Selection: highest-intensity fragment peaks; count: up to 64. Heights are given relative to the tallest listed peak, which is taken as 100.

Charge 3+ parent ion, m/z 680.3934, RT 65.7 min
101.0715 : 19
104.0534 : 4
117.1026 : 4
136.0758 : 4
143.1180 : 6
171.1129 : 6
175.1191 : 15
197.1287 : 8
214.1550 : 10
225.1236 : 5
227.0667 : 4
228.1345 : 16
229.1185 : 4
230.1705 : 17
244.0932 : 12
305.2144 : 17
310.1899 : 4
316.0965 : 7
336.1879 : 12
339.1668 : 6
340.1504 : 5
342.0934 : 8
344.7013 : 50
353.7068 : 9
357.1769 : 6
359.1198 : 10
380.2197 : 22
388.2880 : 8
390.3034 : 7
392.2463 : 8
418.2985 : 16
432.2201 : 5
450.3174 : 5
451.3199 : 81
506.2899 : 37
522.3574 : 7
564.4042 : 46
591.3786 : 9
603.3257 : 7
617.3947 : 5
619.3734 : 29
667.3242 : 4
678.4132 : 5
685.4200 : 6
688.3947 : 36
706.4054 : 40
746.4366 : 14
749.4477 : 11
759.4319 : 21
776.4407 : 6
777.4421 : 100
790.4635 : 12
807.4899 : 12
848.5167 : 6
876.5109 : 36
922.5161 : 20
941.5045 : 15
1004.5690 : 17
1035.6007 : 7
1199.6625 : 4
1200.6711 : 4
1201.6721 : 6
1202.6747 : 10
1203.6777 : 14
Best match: [+304.2071]-SNLSAVQIDQDLK[+304.2071]
Probability: 0.99
Chemical formula: C76[13C]14H153N19[15N]4O29 | Calculated mass: 2038.1556 Da | Intensity explained: 65% | Backbone bonds with an ion: 11 of 12 | Residues the ladder does not order: Q10-D11
Assignments: 101.07 -> immonium Q; 143.12 -> AV-CO internal; 171.11 -> AV internal; 228.13 -> NL internal; 229.12 -> ID internal; 244.09 -> DQ internal; 305.21 -> tag ion; 357.18 -> QID internal; 359.12 -> DQD internal; 392.25 -> b1; 451.32 -> y1; 506.29 -> b2; 564.40 -> y2; 591.38 -> a3; 619.37 -> b3; 678.41 -> a4; 688.39 -> b4-H2O; 706.41 -> b4; 749.45 -> a5; 759.43 -> b5-H2O; 777.44 -> b5; 790.46 -> y4-NH3; 807.49 -> y4; 848.52 -> a6; 876.51 -> b6; 922.52 -> y5; 1004.57 -> b7; 1035.60 -> y6

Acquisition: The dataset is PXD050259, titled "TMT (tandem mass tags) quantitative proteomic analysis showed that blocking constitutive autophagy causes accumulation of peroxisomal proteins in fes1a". Sample origin: Arabidopsis thaliana. For digestion, trypsin was used. The mass spectrometer used was Q Exactive HF, with HCD as the fragmentation method.